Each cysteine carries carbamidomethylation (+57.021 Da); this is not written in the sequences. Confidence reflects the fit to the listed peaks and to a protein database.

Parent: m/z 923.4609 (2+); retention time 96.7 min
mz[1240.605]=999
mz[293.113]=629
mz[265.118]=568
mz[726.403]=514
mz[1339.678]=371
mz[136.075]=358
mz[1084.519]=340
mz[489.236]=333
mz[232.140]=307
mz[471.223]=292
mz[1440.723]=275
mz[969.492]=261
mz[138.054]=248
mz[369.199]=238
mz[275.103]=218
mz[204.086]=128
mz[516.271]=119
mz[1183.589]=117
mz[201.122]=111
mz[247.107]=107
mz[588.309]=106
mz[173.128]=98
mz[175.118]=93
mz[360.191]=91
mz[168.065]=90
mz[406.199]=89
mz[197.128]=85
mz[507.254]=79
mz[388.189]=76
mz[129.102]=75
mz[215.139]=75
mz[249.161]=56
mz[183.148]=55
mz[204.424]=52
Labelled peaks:
175.118  y1 +R
232.140  y2 +G
369.199  y3 +H
516.271  y4 +F
726.403  y6 +PI
969.492  y8 +NE
1084.519  y9 +D
1183.589  y10 +V
1240.605  y11 +G
1339.678  y12 +V
1440.723  y13 +T
293.113  b2 +EY
406.199  b3 +L
507.254  b4 +T
275.103  b2-18
388.189  b3-18
489.236  b4-18
588.309  b5-18
265.118  a2
173.128  internal TV-28
197.128  internal LT-18
201.122  internal TV
215.139  internal LT
136.075  Y immonium
Putative peptide: EYLTVGVDNEPIFHGR
ID confidence: 99%
Close rivals: none in contention
Elemental formula: C83H124N22O26
Precursor error: +0.8 ppm
Intensity explained: 84%
Bonds covered: 12 of 15
Precursor neutral mass: 1844.907 Da
Stretches of unproven order: E1-Y2, N9-E10, P11-I12

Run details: The sample was prepared from Glycine max. The proteins underwent trypsin digestion. For these measurements the instrument was Q Exactive HF.